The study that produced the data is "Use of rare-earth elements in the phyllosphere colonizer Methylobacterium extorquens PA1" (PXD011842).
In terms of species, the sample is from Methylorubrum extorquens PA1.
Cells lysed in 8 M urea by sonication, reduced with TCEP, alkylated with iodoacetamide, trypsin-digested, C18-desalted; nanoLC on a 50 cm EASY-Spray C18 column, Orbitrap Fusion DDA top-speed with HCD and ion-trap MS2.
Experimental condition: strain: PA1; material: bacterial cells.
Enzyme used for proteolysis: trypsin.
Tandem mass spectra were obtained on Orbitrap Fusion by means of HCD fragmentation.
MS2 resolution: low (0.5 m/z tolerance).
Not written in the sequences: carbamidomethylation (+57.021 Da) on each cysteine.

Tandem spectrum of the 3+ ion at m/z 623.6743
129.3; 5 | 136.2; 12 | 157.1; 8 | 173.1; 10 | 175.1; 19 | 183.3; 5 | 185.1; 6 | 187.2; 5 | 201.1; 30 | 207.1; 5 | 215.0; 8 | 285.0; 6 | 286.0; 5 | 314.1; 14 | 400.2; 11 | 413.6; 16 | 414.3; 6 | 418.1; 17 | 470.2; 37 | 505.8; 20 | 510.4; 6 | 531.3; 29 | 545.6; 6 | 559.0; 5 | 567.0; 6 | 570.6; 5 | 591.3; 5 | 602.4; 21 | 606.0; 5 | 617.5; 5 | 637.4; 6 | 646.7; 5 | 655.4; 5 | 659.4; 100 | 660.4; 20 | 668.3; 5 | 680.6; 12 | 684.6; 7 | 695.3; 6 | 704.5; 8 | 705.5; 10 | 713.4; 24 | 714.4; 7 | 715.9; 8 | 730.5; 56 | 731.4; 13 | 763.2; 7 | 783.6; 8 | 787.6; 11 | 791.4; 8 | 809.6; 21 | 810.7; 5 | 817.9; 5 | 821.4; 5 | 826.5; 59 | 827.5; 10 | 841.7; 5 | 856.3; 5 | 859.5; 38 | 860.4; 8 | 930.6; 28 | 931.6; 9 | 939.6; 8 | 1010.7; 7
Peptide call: [Carbamyl]-LKELEGLLAEAGALNER (85%)
Chemical formula: C80H137N23O28
Theoretical neutral mass: 1868.0003 Da
Precursor error: +0.4 ppm
Explained intensity: 65%
Precursor neutral mass: 1868.001 Da
Residues the ladder does not order: L1-E3, L4-G6
Ion assignments: y6 at 659.4 | b7 at 826.5 | y7 at 730.5 | y8 at 859.5 | b8^2+ at 470.2 | y4 at 531.3 | y9 at 930.6 | b6 at 713.4 | y5 at 602.4 | y6 isotope at 660.4 | b9^2+ at 505.8 | y1 at 175.1 | y3 at 418.1 | y7 isotope at 731.4 | y3-18 at 400.2 | b7 isotope at 827.5 | y9 isotope at 931.6 | b15^2+ at 783.6 | b8 at 939.6 | y8 isotope at 860.4 | b9 at 1010.7 | b6 isotope at 714.4 | b6-18 at 695.3 | b4-17 at 510.4 | b3 at 414.3 | b11^2+ at 606.0